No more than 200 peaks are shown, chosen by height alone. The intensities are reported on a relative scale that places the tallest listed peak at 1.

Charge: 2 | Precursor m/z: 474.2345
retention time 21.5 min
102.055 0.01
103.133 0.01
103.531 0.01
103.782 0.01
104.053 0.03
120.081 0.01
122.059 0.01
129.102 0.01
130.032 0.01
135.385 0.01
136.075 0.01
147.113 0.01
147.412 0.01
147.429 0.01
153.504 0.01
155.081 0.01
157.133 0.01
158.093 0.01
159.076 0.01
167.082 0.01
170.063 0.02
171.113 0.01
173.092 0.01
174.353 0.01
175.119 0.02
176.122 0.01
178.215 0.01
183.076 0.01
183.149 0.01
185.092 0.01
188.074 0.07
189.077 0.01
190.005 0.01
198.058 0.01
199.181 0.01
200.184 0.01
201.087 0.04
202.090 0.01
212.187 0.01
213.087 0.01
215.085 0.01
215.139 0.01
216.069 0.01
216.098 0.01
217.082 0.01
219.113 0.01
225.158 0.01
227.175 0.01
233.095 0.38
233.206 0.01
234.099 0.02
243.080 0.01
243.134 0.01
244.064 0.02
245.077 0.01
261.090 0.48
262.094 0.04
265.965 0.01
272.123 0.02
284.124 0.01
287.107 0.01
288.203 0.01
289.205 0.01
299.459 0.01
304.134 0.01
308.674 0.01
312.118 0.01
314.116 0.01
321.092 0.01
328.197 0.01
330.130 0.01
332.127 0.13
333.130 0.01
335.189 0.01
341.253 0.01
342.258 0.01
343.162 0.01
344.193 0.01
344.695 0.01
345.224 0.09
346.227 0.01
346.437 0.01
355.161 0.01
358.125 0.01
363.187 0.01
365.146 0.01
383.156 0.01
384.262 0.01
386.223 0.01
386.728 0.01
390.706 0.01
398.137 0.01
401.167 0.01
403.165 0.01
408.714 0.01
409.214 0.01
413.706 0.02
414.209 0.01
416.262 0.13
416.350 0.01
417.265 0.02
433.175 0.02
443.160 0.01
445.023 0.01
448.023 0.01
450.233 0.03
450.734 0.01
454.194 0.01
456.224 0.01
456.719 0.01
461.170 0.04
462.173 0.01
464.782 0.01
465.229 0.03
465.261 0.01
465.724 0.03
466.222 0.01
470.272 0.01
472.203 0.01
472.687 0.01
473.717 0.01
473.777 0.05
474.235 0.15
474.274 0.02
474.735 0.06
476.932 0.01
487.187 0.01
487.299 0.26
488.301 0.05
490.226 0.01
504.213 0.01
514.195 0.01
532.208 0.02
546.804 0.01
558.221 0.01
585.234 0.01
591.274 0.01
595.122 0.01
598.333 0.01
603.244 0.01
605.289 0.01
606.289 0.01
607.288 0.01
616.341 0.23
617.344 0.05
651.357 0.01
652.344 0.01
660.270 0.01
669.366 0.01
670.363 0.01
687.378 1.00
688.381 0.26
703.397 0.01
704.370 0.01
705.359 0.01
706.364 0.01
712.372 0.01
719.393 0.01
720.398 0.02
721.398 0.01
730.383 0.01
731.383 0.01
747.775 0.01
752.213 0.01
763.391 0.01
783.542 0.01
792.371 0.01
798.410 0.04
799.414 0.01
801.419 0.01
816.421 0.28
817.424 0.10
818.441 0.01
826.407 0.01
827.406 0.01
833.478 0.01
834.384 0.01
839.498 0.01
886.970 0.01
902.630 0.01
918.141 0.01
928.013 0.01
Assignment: MEAEAAGLR - 99%
Formula: C38H66N12O14S | Monoisotopic mass: 946.4542 Da | Share of listed intensity explained: 87% | Precursor neutral mass: 946.454 Da | Residues whose order the peaks leave open: none
Fragment ions: 102.06 Imm-E | 104.05 Imm-M | 158.09 y1-NH3 | 171.11 internal GL | 173.09 internal EA-CO | 175.12 y1 | 176.12 y1 M+1 | 183.08 internal EA-H2O | 201.09 internal EA | 202.09 internal EA M+1 | 233.10 a2 | 234.10 a2 M+1 | 243.08 b2-H2O | 261.09 b2 | 262.09 b2 M+1 | 272.12 internal AEA | 288.20 y2 | 289.21 y2 M+1 | 304.13 a3 | 308.67 y6++ | 312.12 internal EAE-H2O | 314.12 b3-H2O | 328.20 y3-NH3 | 330.13 internal EAE | 332.13 b3 | 333.13 b3 M+1 | 335.19 y7-H2O++ | 343.16 internal AEAA | 344.19 y7++ | 344.70 y7++ M+1 | 345.22 y3 | 346.23 y3 M+1 | 401.17 internal EAEA | 408.71 y8++ | 409.21 y8++ M+1 | 416.26 y4 | 417.27 y4 M+1 | 433.18 a4 | 443.16 b4-H2O | 461.17 b4 | 462.17 b4 M+1 | 465.23 parent-H2O++ | 465.72 parent-NH3++ | 466.22 parent-NH3++ M+1 | 470.27 y5-NH3 | 474.24 parent++ | 474.74 parent++ M+1 | 487.30 y5 | 488.30 y5 M+1 | 504.21 a5 | 514.20 b5-H2O | 532.21 b5 | 585.23 b6-H2O | 598.33 y6-H2O | 603.24 b6 | 616.34 y6 | 617.34 y6 M+1 | 660.27 b7 | 669.37 y7-H2O | 687.38 y7 | 688.38 y7 M+1 | 798.41 y8-H2O | 799.41 y8-H2O M+1 | 816.42 y8 | 817.42 y8 M+1

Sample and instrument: Recorded for this sample: run type: standard. The method of fragmentation was HCD. The sample consists of synthetic peptides.